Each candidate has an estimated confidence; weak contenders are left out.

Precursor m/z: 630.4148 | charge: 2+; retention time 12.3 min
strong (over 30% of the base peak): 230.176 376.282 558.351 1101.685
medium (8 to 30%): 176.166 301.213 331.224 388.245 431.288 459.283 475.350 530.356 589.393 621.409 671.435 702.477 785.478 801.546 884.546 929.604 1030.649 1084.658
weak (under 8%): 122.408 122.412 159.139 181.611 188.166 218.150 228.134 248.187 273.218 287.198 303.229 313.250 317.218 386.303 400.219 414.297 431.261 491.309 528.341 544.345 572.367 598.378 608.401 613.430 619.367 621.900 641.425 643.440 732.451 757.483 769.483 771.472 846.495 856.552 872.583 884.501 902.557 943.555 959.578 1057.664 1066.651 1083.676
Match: [TMT6plex]-TGAVINVK[TMT6plex]
Match confidence: 0.99
Mods: a TMT 6/10/11-plex tag on the N-terminus and a TMT 6/10/11-plex tag on K8; Elemental formula: C51[13C]8H104N12[15N]2O15; Bond coverage: 7 of 7; Stretches of unproven order: none
Fragment annotation: [(303.23, "a1"), (331.22, "b1"), (376.28, "y1"), (388.25, "b2"), (431.29, "a3"), (459.28, "b3"), (475.35, "y2"), (530.36, "a4"), (558.35, "b4"), (572.37, "y3-NH3"), (589.39, "y3"), (621.41, "precursor-H2O++"), (621.90, "precursor-NH3++"), (643.44, "a5"), (671.44, "b5"), (702.48, "y4"), (757.48, "a6"), (785.48, "b6"), (801.55, "y5"), (856.55, "a7"), (872.58, "y6"), (884.55, "b7"), (929.60, "y7")]

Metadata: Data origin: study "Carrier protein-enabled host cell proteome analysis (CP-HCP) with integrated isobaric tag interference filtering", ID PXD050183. Source organism: Escherichia coli. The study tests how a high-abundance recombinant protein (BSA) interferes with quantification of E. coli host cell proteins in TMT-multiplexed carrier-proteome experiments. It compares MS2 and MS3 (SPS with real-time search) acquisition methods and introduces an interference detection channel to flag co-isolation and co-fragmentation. Conditions of this sample: strain: DH5-alpha; material: cell lysate digest; medium: LB broth. Proteolysis: trypsin. Run on Orbitrap Fusion, fragmented with HCD.